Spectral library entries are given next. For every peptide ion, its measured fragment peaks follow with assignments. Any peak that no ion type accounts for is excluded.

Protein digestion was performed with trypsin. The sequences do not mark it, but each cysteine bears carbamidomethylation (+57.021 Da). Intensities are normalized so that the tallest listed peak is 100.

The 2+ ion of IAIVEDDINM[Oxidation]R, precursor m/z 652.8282
157.134	67% (a2)
175.119	20% (y1)
185.129	100% (b2)
284.197	13% (AIV internal)
298.213	52% (b3)
344.144	4% (VED internal)
369.286	3% (a4)
397.279	4% (b4)
413.240	6% (AIVE internal)
436.199	14% (y3)
485.283	12% (y4-CH4SO)
549.282	13% (y4)
600.310	10% (y5-CH4SO)
664.308	17% (y5)
715.334	14% (y6-CH4SO)
779.330	27% (y6)
844.383	47% (y7-CH4SO)
908.380	73% (y7)
943.451	34% (y8-CH4SO)
1007.446	50% (y8)
1056.537	5% (y9-CH4SO)
1120.528	5% (y9)
Match confidence: 0.99

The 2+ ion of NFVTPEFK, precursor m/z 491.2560
70.066	9% (imm P)
72.082	21% (imm V)
84.045	8% (imm E-H2O)
84.082	17% (imm K-NH3)
87.056	8% (a1)
102.055	3% (imm E)
120.081	64% (imm F)
129.103	16% (y1-H2O)
130.087	11% (y1-NH3)
147.113	15% (y1)
173.128	4% (VT-CO internal)
199.108	4% (TP internal)
201.124	3% (VT internal)
219.149	10% (FV-CO internal)
227.103	13% (PE internal)
234.124	100% (a2)
245.092	4% (b2-NH3)
247.144	2% (FV internal)
262.118	17% (b2)
276.172	4% (y2-H2O)
294.181	36% (y2)
328.149	4% (TPE internal)
361.187	10% (b3)
374.171	8% (PEF internal)
405.214	4% (y3-H2O)
423.224	3% (y3)
475.219	3% (TPEF internal)
502.267	2% (y4-H2O)
520.277	46% (y4)
603.317	6% (y5-H2O)
621.324	33% (y5)
702.382	3% (y6-H2O)
720.392	21% (y6)
Match confidence: 0.99

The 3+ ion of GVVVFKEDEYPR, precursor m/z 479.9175
120.081	19% (imm F)
129.102	100% (a2)
136.076	8% (imm Y)
157.097	11% (b2)
171.149	20% (VV-CO internal)
175.119	4% (y1)
199.144	6% (VV internal)
217.083	2% (ED-CO internal)
245.077	5% (ED internal)
255.146	3% (y2-NH3)
256.167	4% (b3)
272.172	8% (y2)
276.172	9% (FK internal)
435.235	9% (y3)
468.725	5% (y7^2+)
542.256	10% (y8^2+)
564.275	8% (y4)
591.793	4% (y9^2+)
641.326	4% (y10^2+)
679.305	8% (y5)
808.347	27% (y6)
936.449	8% (y7)
1083.513	8% (y8)
Match confidence: 0.99

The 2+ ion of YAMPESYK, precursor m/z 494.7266
70.066	9% (imm P)
84.081	6% (imm K-NH3)
104.053	18% (imm M)
129.103	14% (y1-H2O)
130.086	5% (y1-NH3)
136.076	100% (imm Y)
147.113	8% (y1)
207.113	70% (a2)
227.103	5% (PE internal)
235.108	48% (b2)
310.175	7% (y2)
312.158	3% (y5^2+)
314.136	7% (PES internal)
358.144	1% (MPE internal)
377.676	1% (y6^2+)
397.208	16% (y3)
445.177	1% (MPES internal)
477.196	1% (PESY internal)
486.215	3% (parent-NH3^2+)
508.244	1% (y4-H2O)
526.252	3% (y4)
605.293	3% (y5-H2O)
623.304	50% (y5)
754.345	12% (y6)
825.378	1% (y7)
Match confidence: 0.99

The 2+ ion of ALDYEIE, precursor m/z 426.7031
84.045	36% (imm E-H2O)
86.097	100% (imm L/I)
88.040	1% (imm D)
102.055	28% (imm E)
130.050	40% (y1-H2O)
136.076	15% (imm Y)
148.061	91% (y1)
157.134	28% (a2)
185.129	10% (b2)
229.119	3% (LD internal)
243.135	1% (y2-H2O)
251.103	22% (DY-CO internal)
261.143	9% (y2)
265.118	3% (YE-CO internal)
279.099	10% (DY internal)
293.113	12% (YE internal)
300.156	20% (b3)
408.140	16% (DYE internal)
435.227	5% (a4)
463.219	3% (b4)
592.262	1% (b5)
Match confidence: 0.95